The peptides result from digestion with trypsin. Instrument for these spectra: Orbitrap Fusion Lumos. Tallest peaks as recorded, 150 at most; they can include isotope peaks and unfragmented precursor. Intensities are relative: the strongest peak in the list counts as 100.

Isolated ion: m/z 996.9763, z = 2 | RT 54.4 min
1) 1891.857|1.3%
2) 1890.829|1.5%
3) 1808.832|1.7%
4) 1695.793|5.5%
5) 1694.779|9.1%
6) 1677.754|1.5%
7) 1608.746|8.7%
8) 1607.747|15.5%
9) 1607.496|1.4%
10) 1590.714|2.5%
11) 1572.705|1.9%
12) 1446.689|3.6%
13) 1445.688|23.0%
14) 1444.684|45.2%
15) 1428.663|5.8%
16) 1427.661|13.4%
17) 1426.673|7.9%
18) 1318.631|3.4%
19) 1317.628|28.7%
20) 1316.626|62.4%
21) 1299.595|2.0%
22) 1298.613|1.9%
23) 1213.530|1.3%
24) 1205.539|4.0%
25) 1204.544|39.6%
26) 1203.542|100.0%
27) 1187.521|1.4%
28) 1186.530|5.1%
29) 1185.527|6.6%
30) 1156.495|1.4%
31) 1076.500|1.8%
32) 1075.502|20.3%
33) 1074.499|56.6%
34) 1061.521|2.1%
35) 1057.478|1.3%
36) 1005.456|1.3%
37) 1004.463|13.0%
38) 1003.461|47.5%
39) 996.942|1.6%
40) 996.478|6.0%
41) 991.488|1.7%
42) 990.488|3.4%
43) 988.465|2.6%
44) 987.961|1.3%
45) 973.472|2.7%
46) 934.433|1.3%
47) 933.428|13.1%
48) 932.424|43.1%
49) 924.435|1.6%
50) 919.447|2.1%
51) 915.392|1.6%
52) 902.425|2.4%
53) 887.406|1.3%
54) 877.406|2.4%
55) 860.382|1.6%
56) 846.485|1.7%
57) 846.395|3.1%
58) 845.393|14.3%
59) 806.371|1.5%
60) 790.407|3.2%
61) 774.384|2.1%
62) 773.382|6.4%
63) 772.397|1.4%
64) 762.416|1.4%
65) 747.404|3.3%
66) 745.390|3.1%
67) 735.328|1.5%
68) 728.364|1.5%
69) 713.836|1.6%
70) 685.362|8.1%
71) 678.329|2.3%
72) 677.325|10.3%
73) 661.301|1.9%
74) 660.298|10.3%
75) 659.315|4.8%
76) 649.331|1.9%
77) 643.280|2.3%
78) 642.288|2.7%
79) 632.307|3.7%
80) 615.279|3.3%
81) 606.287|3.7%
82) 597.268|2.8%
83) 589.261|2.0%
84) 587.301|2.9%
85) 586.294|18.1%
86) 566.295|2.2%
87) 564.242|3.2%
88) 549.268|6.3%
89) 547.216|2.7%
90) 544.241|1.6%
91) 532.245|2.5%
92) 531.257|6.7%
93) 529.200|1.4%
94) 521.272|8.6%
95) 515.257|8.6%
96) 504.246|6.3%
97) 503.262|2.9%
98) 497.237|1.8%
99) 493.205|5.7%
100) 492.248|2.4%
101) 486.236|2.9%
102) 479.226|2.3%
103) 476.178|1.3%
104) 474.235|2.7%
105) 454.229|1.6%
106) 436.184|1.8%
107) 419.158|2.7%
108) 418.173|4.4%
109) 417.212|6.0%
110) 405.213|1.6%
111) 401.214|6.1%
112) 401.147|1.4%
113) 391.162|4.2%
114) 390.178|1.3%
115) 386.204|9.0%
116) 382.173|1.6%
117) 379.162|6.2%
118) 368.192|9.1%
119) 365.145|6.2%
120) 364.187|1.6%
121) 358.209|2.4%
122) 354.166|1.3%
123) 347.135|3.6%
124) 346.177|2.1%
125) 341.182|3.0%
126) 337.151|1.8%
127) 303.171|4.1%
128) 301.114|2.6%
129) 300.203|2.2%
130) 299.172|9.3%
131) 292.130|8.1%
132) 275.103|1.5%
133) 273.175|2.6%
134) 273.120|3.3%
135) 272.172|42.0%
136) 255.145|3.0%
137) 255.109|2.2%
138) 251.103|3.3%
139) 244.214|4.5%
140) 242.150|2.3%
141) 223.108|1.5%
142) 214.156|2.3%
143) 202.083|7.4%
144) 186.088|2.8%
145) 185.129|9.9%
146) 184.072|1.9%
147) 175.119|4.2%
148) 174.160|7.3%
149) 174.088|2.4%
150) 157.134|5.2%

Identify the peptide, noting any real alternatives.
LANSYQIEAASC[+57.0215]VANEPR (prob. 0.99)

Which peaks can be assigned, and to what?
ion	m/z
y11	1203.54
y12	1316.63
y10	1074.50
y9	1003.46
y13	1444.68
y8	932.42
y2	272.17
y11 isotope	1204.54
y12 isotope	1317.63
y13 isotope	1445.69
y10 isotope	1075.50
y5	586.29
y14	1607.75
y7	845.39
y13-NH3	1427.66
y8 isotope	933.43
y9 isotope	1004.46
b6-NH3	660.30
b6	677.33
b2	185.13
b3	299.17
y15	1694.78
b4-H2O	368.19
b4	386.20
y14 isotope	1608.75
a5	521.27
y4	515.26
int. YQ	292.13
y6	685.36
y13-H2O	1426.67
int. NS	202.08
b5-H2O	531.26
y11-H2O	1185.53
b7-NH3	773.38
b5	549.27
int. SYQ	379.16
int. NSY	365.15
y3	401.21
y13-NH3 isotope	1428.66
int. NSYQ	493.21
y15 isotope	1695.79
a2	157.13
y11-H2O isotope	1186.53
b6-H2O	659.32
int. ASC[+57.0215]V	418.17
y1	175.12
y11 2nd isotope	1205.54
y13 2nd isotope	1446.69
int. NSY-H2O	347.14
y12 2nd isotope	1318.63
b9	990.49
int. ANS	273.12
int. SY	251.10
b7	790.41
y7 isotope	846.40
y2-NH3	255.15
y5 isotope	587.30
int. AN	186.09
precursor-NH3^2+	988.47
y2 isotope	273.18
b5-NH3	532.25
y14-NH3	1590.71
int. NS-CO	174.09
b8-NH3	902.43
a4	358.21
int. SYQI	492.25
int. QI	242.15
b6 isotope	678.33
int. QI-CO	214.16
int. ANS-H2O	255.11
b8	919.45
b7-NH3 isotope	774.38
b10	1061.52
y12-NH3	1299.60
a6	649.33
b6-NH3 isotope	661.30
y12-H2O	1298.61
int. NS-H2O	184.07
y10 2nd isotope	1076.50
int. ANSY	436.18
y16	1808.83
b9 isotope	991.49
y8-NH3	915.39
y13-H2O^2+	713.84
int. YQI	405.21
y15-NH3	1677.75
int. SY-CO	223.11
a7	762.42
b7-H2O	772.40
precursor-H2O^2+	987.96
y8 2nd isotope	934.43
y10-NH3	1057.48

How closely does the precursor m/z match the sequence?
Against the calculated m/z of 996.9758, the error is +0.5 ppm.

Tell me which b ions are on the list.
b2, b3, b4, b5, b6, b7, b8, b9 and b10.